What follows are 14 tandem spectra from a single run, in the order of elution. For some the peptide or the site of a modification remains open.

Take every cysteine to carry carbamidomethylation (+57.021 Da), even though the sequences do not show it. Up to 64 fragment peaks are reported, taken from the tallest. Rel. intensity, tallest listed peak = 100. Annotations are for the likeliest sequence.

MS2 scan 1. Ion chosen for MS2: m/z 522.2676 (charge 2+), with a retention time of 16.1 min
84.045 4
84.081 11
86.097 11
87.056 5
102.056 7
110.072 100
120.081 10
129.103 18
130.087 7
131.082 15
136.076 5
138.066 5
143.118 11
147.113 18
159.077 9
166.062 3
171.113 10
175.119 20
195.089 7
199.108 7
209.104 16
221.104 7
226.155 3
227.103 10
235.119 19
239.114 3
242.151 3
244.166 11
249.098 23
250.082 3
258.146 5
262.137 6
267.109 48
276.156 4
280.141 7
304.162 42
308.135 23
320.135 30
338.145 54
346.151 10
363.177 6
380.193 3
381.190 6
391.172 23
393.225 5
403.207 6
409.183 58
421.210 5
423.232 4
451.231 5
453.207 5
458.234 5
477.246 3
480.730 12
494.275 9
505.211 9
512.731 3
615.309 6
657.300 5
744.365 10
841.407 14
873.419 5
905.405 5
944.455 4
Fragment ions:
m/z 175.119: y1
m/z 403.207: y3
m/z 873.419: y7
m/z 944.455: y8
m/z 171.113: b2
m/z 143.118: a2
m/z 84.045: imm(E-H2O)
m/z 86.097: imm(L/I)
m/z 87.056: imm(N)
m/z 102.056: imm(E)
Shortlist:
- VAENNLNNR (strong)
PTMs: none; Precursor mass error: +4.9 ppm; Backbone bonds with an ion: 4 of 8; Protein: Exostosin-like-3 homolog (rib-2, O01705); Position in protein: 617-625

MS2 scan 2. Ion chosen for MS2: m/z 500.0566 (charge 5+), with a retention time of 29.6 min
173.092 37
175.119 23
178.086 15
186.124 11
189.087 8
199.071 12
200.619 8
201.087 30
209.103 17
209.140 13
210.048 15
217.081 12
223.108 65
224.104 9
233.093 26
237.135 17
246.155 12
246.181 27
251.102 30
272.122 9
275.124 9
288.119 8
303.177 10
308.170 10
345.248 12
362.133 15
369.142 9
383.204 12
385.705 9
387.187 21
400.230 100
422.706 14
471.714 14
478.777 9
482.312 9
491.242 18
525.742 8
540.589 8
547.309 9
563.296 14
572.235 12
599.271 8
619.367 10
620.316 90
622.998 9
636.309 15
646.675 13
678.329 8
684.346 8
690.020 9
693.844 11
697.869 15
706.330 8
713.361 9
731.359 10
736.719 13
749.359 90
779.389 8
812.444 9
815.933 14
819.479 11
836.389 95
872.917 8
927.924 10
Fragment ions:
m/z 246.181: y2
m/z 345.248: y3
m/z 482.312: y4
m/z 619.367: y5
m/z 819.479: y7
m/z 478.777: y8 2+
m/z 547.309: y9 2+
m/z 697.869: y12 2+
m/z 815.933: y14 2+
m/z 622.998: y16 3+
m/z 646.675: y17 3+
m/z 713.361: y19 3+
m/z 272.122: b3
Shortlist:
- AAESAEAHVVHATEHHTVHHVVK (strong)
PTMs: none; Precursor mass error: +1.9 ppm; Backbone bonds with an ion: 13 of 22; Protein: Major facilitator superfamily (MFS) profile domain-containing protein (mct-2, Q9UAT3); Position in protein: 294-316

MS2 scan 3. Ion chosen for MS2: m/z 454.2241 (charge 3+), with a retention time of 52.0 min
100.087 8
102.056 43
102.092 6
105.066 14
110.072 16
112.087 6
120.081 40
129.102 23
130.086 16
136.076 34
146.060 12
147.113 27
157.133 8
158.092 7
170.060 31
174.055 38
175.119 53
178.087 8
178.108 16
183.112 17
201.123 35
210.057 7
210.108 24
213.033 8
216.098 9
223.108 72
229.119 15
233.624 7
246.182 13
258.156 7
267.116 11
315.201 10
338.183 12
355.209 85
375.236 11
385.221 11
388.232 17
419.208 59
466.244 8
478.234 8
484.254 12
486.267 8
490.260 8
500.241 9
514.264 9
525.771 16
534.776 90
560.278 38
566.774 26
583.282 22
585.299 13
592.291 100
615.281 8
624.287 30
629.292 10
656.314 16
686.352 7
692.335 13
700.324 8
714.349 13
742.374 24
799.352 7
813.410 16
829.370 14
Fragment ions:
m/z 175.119: y1
m/z 419.208: y3
m/z 210.108: y3 2+
m/z 566.774: y9 2+
m/z 624.287: y10 2+
m/z 229.119: b2
m/z 742.374: b6
m/z 813.410: b7
m/z 158.092: y1-NH3
m/z 258.156: y2-CH4SO
m/z 355.209: y3-CH4SO
m/z 178.108: y3-CH4SO 2+
m/z 484.254: y4-CH4SO
m/z 534.776: y9-CH4SO 2+
m/z 592.291: y10-CH4SO 2+
m/z 615.281: y10-H2O 2+
m/z 201.123: a2
m/z 385.221: DLR internal
m/z 514.264: LRDE internal
m/z 102.056: imm(E)
m/z 112.087: imm(R-NH3)
Shortlist:
- LDLRDEAEPM[Oxidation]R (very strong)
PTMs: oxidation on M10; Precursor mass error: +3.8 ppm; Backbone bonds with an ion: 6 of 10; Protein: Rac-like GTPase (mig-2, G5EBV3); Position in protein: 121-131

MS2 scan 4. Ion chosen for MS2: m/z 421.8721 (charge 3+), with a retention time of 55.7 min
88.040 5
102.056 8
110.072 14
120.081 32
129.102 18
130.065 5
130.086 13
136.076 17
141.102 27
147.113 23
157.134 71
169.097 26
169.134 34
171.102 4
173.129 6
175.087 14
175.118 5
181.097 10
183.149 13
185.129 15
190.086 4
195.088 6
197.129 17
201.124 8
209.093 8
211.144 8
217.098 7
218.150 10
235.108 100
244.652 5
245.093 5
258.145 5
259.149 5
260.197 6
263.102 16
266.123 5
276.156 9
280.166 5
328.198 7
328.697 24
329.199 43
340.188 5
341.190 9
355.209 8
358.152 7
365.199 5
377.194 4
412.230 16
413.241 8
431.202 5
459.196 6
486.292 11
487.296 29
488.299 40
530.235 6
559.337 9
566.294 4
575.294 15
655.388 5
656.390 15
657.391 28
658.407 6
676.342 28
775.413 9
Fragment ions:
m/z 147.113: y1
m/z 218.150: y2
m/z 355.209: y3
m/z 412.230: y4
m/z 575.294: y5
m/z 676.342: y6
m/z 775.413: y7
m/z 263.102: b2
m/z 129.102: y1-H2O
m/z 130.086: y1-NH3
m/z 201.124: y2-NH3
m/z 245.093: b2-H2O
m/z 88.040: a1
m/z 235.108: a2
m/z 266.123: GHA internal
m/z 358.152: YGH internal
m/z 459.196: TYGH internal
m/z 102.056: imm(E)
m/z 110.072: imm(H)
m/z 120.081: imm(F)
m/z 136.076: imm(Y)
Shortlist:
- DFEPVTYGHAK (very strong)
PTMs: none; Precursor mass error: +1.0 ppm; Backbone bonds with an ion: 8 of 10; Protein: Piezo-type mechanosensitive ion channel component 1 (pezo-1, A0A061ACU2); Position in protein: 1388-1398

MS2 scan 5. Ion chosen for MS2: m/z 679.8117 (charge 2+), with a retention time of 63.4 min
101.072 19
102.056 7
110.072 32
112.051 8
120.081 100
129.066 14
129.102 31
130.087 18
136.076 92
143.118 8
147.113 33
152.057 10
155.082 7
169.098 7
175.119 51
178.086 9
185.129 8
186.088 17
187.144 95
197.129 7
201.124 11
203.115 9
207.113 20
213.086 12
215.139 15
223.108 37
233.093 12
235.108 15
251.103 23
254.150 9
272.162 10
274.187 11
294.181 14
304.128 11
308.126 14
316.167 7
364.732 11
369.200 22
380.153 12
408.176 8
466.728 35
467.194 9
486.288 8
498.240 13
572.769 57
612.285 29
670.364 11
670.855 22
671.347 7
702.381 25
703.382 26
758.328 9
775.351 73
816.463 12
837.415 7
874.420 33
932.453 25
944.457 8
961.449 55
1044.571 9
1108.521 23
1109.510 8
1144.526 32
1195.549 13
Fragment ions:
m/z 175.119: y1
m/z 369.200: y3
m/z 498.240: y4
m/z 612.285: y5
m/z 775.351: y6
m/z 874.420: y7
m/z 961.449: y8
m/z 1108.521: y9
m/z 1195.549: y10
m/z 251.103: b2
m/z 758.328: y6-NH3
m/z 233.093: b2-H2O
m/z 467.194: b4-H2O
m/z 223.108: a2
m/z 207.113: SF-CO internal
m/z 235.108: SF internal
m/z 102.056: imm(E)
m/z 110.072: imm(H)
m/z 120.081: imm(F)
m/z 136.076: imm(Y)
Shortlist:
- YSFSVYNEGHR (very strong)
PTMs: none; Precursor mass error: +2.7 ppm; Backbone bonds with an ion: 9 of 10; Protein: GPI inositol-deacylase (pgap-1, Q22561); Position in protein: 74-84

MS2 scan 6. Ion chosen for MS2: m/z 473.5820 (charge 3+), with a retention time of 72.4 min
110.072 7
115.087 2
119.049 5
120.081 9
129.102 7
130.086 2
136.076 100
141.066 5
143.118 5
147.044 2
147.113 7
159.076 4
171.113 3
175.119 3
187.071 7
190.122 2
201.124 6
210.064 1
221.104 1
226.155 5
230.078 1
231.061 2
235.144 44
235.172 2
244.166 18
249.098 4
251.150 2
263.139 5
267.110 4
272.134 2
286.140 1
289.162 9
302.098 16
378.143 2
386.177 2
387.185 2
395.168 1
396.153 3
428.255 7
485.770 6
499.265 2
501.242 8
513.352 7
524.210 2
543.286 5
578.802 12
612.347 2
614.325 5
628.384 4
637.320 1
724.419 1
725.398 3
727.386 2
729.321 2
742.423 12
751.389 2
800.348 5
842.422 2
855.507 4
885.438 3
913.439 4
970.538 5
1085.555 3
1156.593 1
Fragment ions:
m/z 147.113: y1
m/z 244.166: y2
m/z 513.352: y4
m/z 628.384: y5
m/z 742.423: y6
m/z 855.507: y7
m/z 428.255: y7 2+
m/z 970.538: y8
m/z 485.770: y8 2+
m/z 1085.555: y9
m/z 543.286: y9 2+
m/z 1156.593: y10
m/z 578.802: y10 2+
m/z 263.139: b2
m/z 129.102: y1-H2O
m/z 130.086: y1-NH3
m/z 226.155: y2-H2O
m/z 724.419: y6-H2O
m/z 725.398: y6-NH3
m/z 235.144: a2
m/z 143.118: VA-CO internal
m/z 159.076: AD-CO internal
m/z 171.113: VA internal
m/z 187.071: AD internal
m/z 230.078: ND internal
m/z 231.061: DD internal
m/z 272.134: DR internal
m/z 286.140: VAD internal
m/z 302.098: ADD internal
m/z 386.177: NDR internal
m/z 499.265: LNDR internal
m/z 136.076: imm(Y)
Shortlist:
- YVADDLNDRLPK (very strong)
PTMs: none; Precursor mass error: +2.8 ppm; Backbone bonds with an ion: 9 of 11; Protein: UDP-glucuronosyltransferase (ugt-62, Q21603); Position in protein: 338-349
Likely interfering peptide: EHEQLNDQFHIPDNR, 4+, precursor 473.72. Ions: y1 175.119, b2 267.110, y2 289.162, b3 396.153, y4 501.242, b4 524.210, y5 614.325, y6 751.389

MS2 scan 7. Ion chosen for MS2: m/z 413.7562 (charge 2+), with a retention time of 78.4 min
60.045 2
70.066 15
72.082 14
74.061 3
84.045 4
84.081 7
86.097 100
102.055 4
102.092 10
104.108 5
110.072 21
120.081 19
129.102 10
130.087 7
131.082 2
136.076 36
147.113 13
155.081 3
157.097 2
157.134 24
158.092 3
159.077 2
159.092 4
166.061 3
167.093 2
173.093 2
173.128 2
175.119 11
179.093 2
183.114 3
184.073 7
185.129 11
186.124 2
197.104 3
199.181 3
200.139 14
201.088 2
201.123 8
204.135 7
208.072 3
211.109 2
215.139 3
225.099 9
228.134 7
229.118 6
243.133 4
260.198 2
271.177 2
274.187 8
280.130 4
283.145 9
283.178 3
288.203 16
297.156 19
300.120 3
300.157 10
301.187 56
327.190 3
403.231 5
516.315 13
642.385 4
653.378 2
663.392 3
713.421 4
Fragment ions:
m/z 147.113: y1
m/z 204.135: y2
m/z 301.187: y3
m/z 642.385: y6
m/z 713.421: y7
m/z 185.129: b2
m/z 300.157: b3
m/z 129.102: y1-H2O
m/z 130.087: y1-NH3
m/z 186.124: y2-H2O
m/z 283.178: y3-H2O
m/z 157.134: a2
m/z 155.081: PG internal
m/z 201.123: DL-CO internal
m/z 229.118: DL internal
m/z 70.066: imm(P)
m/z 84.081: imm(K-NH3)
m/z 86.097: imm(L/I)
Shortlist:
- LADLLPGK (very strong)
PTMs: none; Precursor mass error: +2.2 ppm; Backbone bonds with an ion: 6 of 7; Protein: DNaJ domain (Prokaryotic heat shock protein) (dnj-12, O45502); Position in protein: 342-349

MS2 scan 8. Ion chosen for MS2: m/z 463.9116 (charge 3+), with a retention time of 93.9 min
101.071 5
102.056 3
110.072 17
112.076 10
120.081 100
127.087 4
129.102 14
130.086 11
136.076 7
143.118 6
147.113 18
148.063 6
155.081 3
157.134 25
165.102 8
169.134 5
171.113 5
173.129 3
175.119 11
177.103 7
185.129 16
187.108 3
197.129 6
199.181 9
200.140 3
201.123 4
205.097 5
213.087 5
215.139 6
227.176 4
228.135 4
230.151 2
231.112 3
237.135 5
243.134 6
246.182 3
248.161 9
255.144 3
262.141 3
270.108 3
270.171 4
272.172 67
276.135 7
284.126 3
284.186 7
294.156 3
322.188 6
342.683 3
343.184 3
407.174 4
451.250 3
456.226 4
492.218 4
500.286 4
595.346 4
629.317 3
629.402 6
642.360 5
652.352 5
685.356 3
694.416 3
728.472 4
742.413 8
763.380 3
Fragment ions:
m/z 147.113: y1
m/z 248.161: y2
m/z 595.346: y5
m/z 694.416: y6
m/z 205.097: b2
m/z 129.102: y1-H2O
m/z 130.086: y1-NH3
m/z 230.151: y2-H2O
m/z 177.103: a2
m/z 270.108: GPD internal
m/z 284.126: PDA internal
m/z 492.218: PDAAH internal
m/z 110.072: imm(H)
m/z 120.081: imm(F)
Shortlist:
- FGPDAAHVFTVTK (strong)
PTMs: none; Precursor mass error: +3.0 ppm; Backbone bonds with an ion: 5 of 12; Protein: Beta,beta-carotene 9',10'-oxygenase (bcmo-2, Q9TXT9); Position in protein: 191-203

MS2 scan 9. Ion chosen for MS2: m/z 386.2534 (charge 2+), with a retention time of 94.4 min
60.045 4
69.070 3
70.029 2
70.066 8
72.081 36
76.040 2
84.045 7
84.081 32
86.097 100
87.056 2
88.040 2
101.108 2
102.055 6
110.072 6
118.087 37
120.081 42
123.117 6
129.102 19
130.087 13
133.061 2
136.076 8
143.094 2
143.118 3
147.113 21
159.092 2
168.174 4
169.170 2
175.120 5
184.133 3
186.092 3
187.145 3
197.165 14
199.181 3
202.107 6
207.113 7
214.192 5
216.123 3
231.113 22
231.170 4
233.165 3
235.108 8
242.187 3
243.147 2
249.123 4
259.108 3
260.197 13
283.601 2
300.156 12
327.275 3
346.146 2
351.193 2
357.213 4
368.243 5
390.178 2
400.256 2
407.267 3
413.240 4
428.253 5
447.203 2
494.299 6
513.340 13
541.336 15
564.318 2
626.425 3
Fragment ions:
m/z 118.087: y1
m/z 231.170: y2
m/z 242.187: b2
m/z 357.213: b3
m/z 428.253: b4
m/z 541.336: b5
m/z 101.108: a1
m/z 214.192: a2
m/z 400.256: a4
m/z 513.340: a5
m/z 300.156: IDA internal
m/z 413.240: IDAL internal
m/z 72.081: imm(V)
m/z 84.081: imm(K-NH3)
m/z 86.097: imm(L/I)
m/z 88.040: imm(D)
Shortlist:
- KIDALIV (weak)
- KIDALLV (weak)

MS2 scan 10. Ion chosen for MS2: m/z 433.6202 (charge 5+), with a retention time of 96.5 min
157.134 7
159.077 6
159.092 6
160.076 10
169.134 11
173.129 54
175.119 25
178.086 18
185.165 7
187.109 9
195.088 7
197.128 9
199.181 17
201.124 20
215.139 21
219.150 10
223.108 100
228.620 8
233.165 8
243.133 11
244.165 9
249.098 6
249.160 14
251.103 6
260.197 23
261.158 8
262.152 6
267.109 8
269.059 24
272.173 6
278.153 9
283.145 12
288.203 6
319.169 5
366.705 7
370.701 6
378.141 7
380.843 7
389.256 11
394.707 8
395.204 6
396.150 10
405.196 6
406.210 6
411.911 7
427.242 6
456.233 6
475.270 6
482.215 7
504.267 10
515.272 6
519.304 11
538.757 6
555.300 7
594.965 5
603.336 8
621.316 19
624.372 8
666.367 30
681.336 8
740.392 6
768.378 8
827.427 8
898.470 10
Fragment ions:
m/z 260.197: y2
m/z 504.267: y4
m/z 603.336: y5
m/z 740.392: y6
m/z 370.701: y6 2+
m/z 827.427: y7
m/z 898.470: y8
m/z 251.103: b2
m/z 223.108: a2
m/z 378.141: EEH-H2O internal
m/z 395.204: LGHS internal
m/z 396.150: EEH internal
Shortlist:
- SYLEEHLGHSIASHVDELK (strong)
PTMs: none; Precursor mass error: +2.3 ppm; Backbone bonds with an ion: 7 of 18; Protein: Large ribosomal subunit protein mL49 (mrpl-49, Q21939); Position in protein: 147-165

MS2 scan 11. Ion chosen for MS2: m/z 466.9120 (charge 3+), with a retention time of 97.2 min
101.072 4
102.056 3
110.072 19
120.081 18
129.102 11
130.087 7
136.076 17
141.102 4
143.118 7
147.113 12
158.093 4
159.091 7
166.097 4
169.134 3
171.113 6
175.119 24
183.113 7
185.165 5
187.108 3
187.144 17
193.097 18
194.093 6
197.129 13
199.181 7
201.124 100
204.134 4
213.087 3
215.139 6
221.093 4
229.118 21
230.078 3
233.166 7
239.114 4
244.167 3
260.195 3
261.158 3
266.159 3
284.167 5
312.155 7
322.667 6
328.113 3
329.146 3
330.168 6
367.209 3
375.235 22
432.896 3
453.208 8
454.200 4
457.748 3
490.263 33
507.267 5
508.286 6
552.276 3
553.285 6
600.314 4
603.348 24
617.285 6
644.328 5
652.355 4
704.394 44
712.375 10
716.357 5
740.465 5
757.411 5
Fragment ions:
m/z 147.113: y1
m/z 284.167: y2
m/z 617.285: y4
m/z 716.357: y5
m/z 129.102: y1-H2O
m/z 130.087: y1-NH3
m/z 266.159: y2-H2O
m/z 367.209: y3-CH4SO
m/z 553.285: y4-CH4SO
m/z 652.355: y5-CH4SO
m/z 453.208: b4-H2O
m/z 454.200: b4-NH3
m/z 552.276: b5-H2O
m/z 101.072: a1
m/z 110.072: imm(H)
m/z 159.091: imm(W)
Shortlist:
- QLNDVLVWM[Oxidation]HK (strong)
PTMs: oxidation on M9; Precursor mass error: +1.2 ppm; Backbone bonds with an ion: 4 of 10

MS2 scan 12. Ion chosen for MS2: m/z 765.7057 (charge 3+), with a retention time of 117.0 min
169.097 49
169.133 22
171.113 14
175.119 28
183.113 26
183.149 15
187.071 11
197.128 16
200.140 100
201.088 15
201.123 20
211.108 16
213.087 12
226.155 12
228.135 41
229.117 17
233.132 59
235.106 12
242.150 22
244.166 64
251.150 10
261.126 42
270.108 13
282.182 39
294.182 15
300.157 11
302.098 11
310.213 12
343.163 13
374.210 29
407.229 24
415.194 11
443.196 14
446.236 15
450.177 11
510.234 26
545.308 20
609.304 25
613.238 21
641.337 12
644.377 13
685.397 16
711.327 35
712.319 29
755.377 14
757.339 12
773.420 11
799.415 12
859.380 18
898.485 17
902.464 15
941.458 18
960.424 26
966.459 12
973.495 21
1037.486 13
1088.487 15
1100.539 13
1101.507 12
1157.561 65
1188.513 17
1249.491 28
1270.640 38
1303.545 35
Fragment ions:
m/z 175.119: y1
m/z 510.234: y4
m/z 609.304: y5
m/z 966.459: y8
m/z 1037.486: y9
m/z 242.150: b2
m/z 446.236: y4-CH4SO
m/z 545.308: y5-CH4SO
m/z 644.377: y6-CH4SO
m/z 773.420: y7-CH4SO
m/z 902.464: y8-CH4SO
m/z 973.495: y9-CH4SO
Shortlist:
- LQQTIAETNQMAEEVVSTM[Oxidation]R (strong)
PTMs: oxidation on M19; Precursor mass error: +3.1 ppm; Backbone bonds with an ion: 6 of 19; Protein: ABC-type antigen peptide transporter (haf-2, O02086); Position in protein: 380-399
Likely interfering peptide: NLDSCWNSFYPK, 2+, precursor 765.84. Ions: b2 228.135, y2 244.166, b3 343.163, y3 407.229, y6 755.377, y7 941.458, y9 1188.513, y10 1303.545

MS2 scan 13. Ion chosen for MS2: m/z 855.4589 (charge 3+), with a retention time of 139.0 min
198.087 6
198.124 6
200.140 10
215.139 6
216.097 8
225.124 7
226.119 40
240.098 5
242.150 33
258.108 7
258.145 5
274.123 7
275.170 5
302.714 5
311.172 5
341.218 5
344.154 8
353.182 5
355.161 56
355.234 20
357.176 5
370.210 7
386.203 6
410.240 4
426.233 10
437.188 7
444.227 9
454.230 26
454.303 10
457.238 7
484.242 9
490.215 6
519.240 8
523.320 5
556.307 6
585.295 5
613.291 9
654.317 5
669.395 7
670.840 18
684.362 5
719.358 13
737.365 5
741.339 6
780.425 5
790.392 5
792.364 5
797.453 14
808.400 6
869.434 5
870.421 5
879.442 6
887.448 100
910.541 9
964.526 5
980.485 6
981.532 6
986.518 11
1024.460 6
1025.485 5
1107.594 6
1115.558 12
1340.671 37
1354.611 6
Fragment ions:
m/z 275.170: y2
m/z 519.240: y4
m/z 719.358: y6
m/z 790.392: y7
m/z 887.448: y8
m/z 444.227: y8 2+
m/z 986.518: y9
m/z 1115.558: y10
m/z 1340.671: y12
m/z 670.840: y12 2+
m/z 242.150: b2
m/z 355.234: b3
m/z 454.303: b4
m/z 669.395: b6
m/z 797.453: b7
m/z 910.541: b8
m/z 258.145: y2-NH3
m/z 386.203: y3-H2O
m/z 869.434: y8-H2O
m/z 870.421: y8-NH3
m/z 225.124: b2-NH3
m/z 523.320: b5-H2O
m/z 780.425: b7-NH3
m/z 198.087: SQ-H2O internal
m/z 198.124: PQ-CO internal
m/z 216.097: SQ internal
m/z 226.119: PQ internal
m/z 240.098: QE-H2O internal
m/z 258.108: QE internal
m/z 341.218: QLV internal
m/z 344.154: SQQ internal
m/z 355.161: PQE internal
m/z 357.176: QEV internal
m/z 370.210: QQL internal
m/z 454.230: VPQE internal
m/z 457.238: SQQL internal
m/z 484.242: PASLD internal
Shortlist:
- LQLVSQQLQSVPQEVPASLDEQK (very strong)
PTMs: none; Precursor mass error: +2.2 ppm; Backbone bonds with an ion: 14 of 22; Protein: Nuclear anchorage protein 1 (anc-1, Q9N4M4)

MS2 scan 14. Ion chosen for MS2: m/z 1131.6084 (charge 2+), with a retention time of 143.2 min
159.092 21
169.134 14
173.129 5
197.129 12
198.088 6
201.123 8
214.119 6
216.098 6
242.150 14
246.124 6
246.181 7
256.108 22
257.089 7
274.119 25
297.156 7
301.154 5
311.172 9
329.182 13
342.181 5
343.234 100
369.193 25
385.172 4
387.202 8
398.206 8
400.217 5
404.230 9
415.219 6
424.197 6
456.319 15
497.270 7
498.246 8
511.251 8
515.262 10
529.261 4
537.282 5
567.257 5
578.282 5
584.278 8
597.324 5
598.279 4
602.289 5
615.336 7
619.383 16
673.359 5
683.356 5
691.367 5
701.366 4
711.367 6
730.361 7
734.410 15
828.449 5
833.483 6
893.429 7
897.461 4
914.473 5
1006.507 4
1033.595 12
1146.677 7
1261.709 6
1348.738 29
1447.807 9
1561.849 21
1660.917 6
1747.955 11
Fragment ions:
m/z 246.181: y2
m/z 343.234: y3
m/z 456.319: y4
m/z 619.383: y5
m/z 734.410: y6
m/z 833.483: y7
m/z 1033.595: y9
m/z 1146.677: y10
m/z 1261.709: y11
m/z 1348.738: y12
m/z 1447.807: y13
m/z 1561.849: y14
m/z 1660.917: y15
m/z 1747.955: y16
m/z 274.119: b2
m/z 387.202: b3
m/z 515.262: b4
m/z 602.289: b5
m/z 701.366: b6
m/z 914.473: b8
m/z 256.108: b2-H2O
m/z 369.193: b3-H2O
m/z 584.278: b5-H2O
m/z 683.356: b6-H2O
m/z 246.124: a2
m/z 169.134: PV-CO internal
m/z 173.129: SL-CO internal
m/z 197.129: PV internal
m/z 198.088: QS-H2O internal
m/z 201.123: SL internal
m/z 214.119: VN internal
m/z 216.098: QS internal
m/z 242.150: LQ internal
m/z 301.154: SVN internal
m/z 311.172: SLQ-H2O internal
m/z 329.182: SLQ internal
m/z 400.217: SVNV internal
m/z 415.219: VSDI internal
m/z 159.092: imm(W)
Shortlist:
- WSLQSVNVSDISLVDYIPVK (very strong)
PTMs: none; Precursor mass error: +3.5 ppm; Backbone bonds with an ion: 16 of 19; Protein: Small ribosomal subunit protein uS7 (rps-5, P49041); Position in protein: 29-48

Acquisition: The study covers Caenorhabditis elegans and Homo sapiens. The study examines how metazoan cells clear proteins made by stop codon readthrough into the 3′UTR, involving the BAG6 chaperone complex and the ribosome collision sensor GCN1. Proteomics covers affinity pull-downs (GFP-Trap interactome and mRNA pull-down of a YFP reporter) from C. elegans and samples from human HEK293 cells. Digestion enzyme: trypsin. The peptide ions were fragmented by HCD; the mass spectrometer was Q Exactive HF.